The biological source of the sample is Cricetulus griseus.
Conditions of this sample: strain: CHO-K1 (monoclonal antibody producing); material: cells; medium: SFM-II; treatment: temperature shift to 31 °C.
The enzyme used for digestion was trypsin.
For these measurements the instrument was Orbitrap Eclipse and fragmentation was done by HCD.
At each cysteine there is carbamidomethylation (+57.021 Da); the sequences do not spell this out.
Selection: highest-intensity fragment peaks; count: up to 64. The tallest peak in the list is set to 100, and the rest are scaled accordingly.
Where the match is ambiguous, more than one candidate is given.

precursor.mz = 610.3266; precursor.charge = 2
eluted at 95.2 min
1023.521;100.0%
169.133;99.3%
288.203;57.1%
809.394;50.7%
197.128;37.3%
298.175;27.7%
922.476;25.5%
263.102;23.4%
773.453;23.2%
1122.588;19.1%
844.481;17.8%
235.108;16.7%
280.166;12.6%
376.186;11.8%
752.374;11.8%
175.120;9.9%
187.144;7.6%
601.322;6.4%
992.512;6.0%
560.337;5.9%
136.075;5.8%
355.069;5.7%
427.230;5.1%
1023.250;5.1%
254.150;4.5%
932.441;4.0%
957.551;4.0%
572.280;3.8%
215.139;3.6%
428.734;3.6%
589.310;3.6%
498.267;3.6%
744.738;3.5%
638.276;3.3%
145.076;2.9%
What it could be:
- PVTLGYWDIR (99%)
Mods: none
Formula: C58H86N14O15
Precursor mass error: -0.9 ppm
Matched intensity: 77%
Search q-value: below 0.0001
Precursor neutral mass: 1218.639 Da
Stretches of unproven order: W7-D8
Fragment matches: 175.120 -> y1 | 288.203 -> y2 | 589.310 -> y4 | 752.374 -> y5 | 809.394 -> y6 | 922.476 -> y7 | 1023.521 -> y8 | 1122.588 -> y9 | 197.128 -> b2 | 298.175 -> b3 | 932.441 -> b8 | 572.280 -> y4-17 | 280.166 -> b3-18 | 169.133 -> a2 | 601.322 -> prec-18^2+ | 187.144 -> internal TL-28 | 215.139 -> internal TL | 136.075 -> imm(Y)
Another precursor seems to contribute: DFLAGGVAAAISK/2 at m/z 610.34, with 263.102 -> b2 | 376.186 -> b3 | 560.337 -> y6 | 773.453 -> y9 | 844.481 -> y10